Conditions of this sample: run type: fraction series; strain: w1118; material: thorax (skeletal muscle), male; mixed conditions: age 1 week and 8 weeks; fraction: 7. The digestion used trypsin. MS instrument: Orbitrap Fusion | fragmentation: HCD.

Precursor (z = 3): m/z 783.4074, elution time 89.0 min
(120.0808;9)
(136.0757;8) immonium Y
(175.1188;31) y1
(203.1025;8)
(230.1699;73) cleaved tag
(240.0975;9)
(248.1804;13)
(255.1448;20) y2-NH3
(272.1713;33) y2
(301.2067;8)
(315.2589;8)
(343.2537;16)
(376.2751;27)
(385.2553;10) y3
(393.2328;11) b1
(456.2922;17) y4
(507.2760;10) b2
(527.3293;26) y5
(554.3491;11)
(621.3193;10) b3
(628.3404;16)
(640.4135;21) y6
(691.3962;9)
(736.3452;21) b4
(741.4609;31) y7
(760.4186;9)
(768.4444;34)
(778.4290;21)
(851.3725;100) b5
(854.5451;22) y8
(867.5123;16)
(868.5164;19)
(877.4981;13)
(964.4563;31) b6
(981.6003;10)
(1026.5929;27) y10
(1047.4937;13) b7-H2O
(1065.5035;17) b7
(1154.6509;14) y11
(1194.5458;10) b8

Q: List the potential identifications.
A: (tmt)-YNNDDLTEQGDLTLAAIPR
Estimated confidence: 90%